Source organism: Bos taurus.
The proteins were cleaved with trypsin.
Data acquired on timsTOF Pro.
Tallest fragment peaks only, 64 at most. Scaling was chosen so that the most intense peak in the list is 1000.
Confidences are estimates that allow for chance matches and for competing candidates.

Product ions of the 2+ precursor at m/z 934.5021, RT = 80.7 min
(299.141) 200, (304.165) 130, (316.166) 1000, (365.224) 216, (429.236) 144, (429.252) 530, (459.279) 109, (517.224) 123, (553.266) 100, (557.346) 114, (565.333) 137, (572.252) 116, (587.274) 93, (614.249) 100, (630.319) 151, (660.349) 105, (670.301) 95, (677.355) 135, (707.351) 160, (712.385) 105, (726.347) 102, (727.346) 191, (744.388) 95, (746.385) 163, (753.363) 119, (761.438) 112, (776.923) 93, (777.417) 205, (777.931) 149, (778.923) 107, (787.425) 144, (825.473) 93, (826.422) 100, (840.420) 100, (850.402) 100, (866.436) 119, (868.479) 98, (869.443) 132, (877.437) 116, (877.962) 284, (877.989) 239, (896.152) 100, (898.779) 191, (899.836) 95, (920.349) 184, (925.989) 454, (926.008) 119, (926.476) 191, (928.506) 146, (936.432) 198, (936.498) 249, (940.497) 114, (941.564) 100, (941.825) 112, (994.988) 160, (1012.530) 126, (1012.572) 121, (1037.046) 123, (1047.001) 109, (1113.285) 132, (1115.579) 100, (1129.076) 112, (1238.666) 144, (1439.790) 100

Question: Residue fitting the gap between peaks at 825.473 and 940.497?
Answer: The residue matching the gap of 115.024 is aspartate (D), residue mass 115.027.

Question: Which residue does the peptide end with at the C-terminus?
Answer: It is lysine (K).

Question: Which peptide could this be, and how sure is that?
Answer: IW(ox)ISNGGLADIFTVFAK (90%)

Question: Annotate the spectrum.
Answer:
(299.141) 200 ?, (304.165) 130 ?, (316.166) 1000 b2, (365.224) 216 y3, (429.236) 144 ?, (429.252) 530 b3, (459.279) 109 ?, (517.224) 123 ?, (553.266) 100 ?, (557.346) 114 ?, (565.333) 137 y5, (572.252) 116 ?, (587.274) 93 ?, (614.249) 100 ?, (630.319) 151 b5, (660.349) 105 ?, (670.301) 95 ?, (677.355) 135 ?, (707.351) 160 ?, (712.385) 105 ?, (726.347) 102 b7-H2O, (727.346) 191 b7-NH3, (744.388) 95 ?, (746.385) 163 ?, (753.363) 119 ?, (761.438) 112 ?, (776.923) 93 y15^2, (777.417) 205 ?, (777.931) 149 ?, (778.923) 107 ?, (787.425) 144 ?, (825.473) 93 y7, (826.422) 100 ?, (840.420) 100 b8-NH3, (850.402) 100 ?, (866.436) 119 ?, (868.479) 98 ?, (869.443) 132 y16-NH3^2, (877.437) 116 ?, (877.962) 284 y16^2, (877.989) 239 ?, (896.152) 100 ?, (898.779) 191 ?, (899.836) 95 ?, (920.349) 184 ?, (925.989) 454 precursor-NH3^2, (926.008) 119 ?, (926.476) 191 ?, (928.506) 146 b9, (936.432) 198 ?, (936.498) 249 ?, (940.497) 114 y8, (941.564) 100 ?, (941.825) 112 ?, (994.988) 160 ?, (1012.530) 126 ?, (1012.572) 121 ?, (1037.046) 123 ?, (1047.001) 109 ?, (1113.285) 132 ?, (1115.579) 100 ?, (1129.076) 112 ?, (1238.666) 144 y12, (1439.790) 100 ?

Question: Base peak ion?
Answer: For m/z 316.166, the assignment is b2: the first 2 residues (IW), charge 1+.

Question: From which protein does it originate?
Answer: Very long-chain specific acyl-CoA dehydrogenase, mitochondrial (ACADVL, P48818), residues 248 to 264.

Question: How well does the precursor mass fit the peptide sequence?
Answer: +0.9 ppm, based on a calculated m/z of 934.5013.